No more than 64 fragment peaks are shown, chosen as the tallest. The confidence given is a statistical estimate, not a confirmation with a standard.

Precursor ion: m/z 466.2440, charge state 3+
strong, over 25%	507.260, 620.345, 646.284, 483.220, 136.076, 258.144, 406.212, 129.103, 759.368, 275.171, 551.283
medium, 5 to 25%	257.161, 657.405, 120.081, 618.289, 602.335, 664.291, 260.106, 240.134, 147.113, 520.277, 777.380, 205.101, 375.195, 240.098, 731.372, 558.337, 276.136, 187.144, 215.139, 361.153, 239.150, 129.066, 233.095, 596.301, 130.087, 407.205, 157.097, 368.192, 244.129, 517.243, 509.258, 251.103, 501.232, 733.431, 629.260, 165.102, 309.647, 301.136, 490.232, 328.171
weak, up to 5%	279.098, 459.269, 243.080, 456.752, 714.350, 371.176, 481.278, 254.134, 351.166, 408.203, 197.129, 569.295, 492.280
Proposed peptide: EQKDYLLTMQK
ID confidence: 99%
Mass error: +2.4 ppm; Matched intensity: 74%; Bond coverage: 7 of 10; From protein: Sialic acid-binding Ig-like lectin 12 (SIGLEC12, Q96PQ1); Measured neutral mass: 1395.710 Da; Order taken from the database: E1-D4
Peak annotations:
* 129.103 = y1-H2O
* 130.087 = y1-NH3
* 136.076 = Imm-Y
* 147.113 = y1
* 187.144 = int LT-CO
* 197.129 = int LT-H2O
* 205.101 = int TM-CO
* 215.139 = int LT
* 233.095 = int TM
* 240.098 = b2-H2O
* 244.129 = int KD
* 251.103 = int DY-CO
* 254.134 = y4++
* 257.161 = y2-H2O
* 258.144 = y2-NH3
* 260.106 = int MQ
* 275.171 = y2
* 279.098 = int DY
* 361.153 = int TMQ
* 368.192 = b3-H2O
* 406.212 = y3
* 483.220 = b4-H2O
* 490.232 = y4-NH3
* 501.232 = b4
* 507.260 = y4
* 520.277 = int KDYL
* 602.335 = y5-H2O
* 620.345 = y5
* 646.284 = b5-H2O
* 664.291 = b5
* 733.431 = y6
* 759.368 = b6-H2O
* 777.380 = b6

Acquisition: Source organism: Homo sapiens. Digestion was done with trypsin. For these spectra the fragmentation method was HCD.